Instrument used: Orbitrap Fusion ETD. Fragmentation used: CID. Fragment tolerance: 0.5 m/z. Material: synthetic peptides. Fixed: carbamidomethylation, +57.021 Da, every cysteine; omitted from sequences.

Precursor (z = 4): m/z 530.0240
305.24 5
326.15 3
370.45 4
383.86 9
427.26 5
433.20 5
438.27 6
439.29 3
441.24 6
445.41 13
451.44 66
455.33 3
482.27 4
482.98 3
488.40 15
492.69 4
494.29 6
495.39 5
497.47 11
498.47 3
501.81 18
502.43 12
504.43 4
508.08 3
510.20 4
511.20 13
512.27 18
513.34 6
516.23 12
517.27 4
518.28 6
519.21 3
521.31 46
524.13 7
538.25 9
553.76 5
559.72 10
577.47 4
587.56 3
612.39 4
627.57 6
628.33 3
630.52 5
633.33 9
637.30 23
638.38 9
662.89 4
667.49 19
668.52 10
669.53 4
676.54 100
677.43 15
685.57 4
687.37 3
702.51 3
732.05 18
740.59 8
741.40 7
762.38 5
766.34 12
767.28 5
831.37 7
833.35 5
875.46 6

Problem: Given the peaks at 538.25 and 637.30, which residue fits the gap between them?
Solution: Peak-to-peak difference 99.05; matches valine (V), residue mass 99.07.

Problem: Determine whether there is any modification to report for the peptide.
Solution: No modification to report.

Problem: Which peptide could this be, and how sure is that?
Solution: LPETPVEPTYHLPSSQGHK (prob. 0.99)

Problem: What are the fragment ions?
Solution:
* 383.86 = b7++
* 441.24 = b4
* 451.44 = y12+++
* 538.25 = b5
* 559.72 = y15+++
* 637.30 = b6
* 638.38 = b6 iso1
* 667.49 = y12-H2O++
* 676.54 = y12++
* 732.05 = y13-H2O++
* 766.34 = b7
* 767.28 = b7 iso1

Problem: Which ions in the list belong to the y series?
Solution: y12 and y15.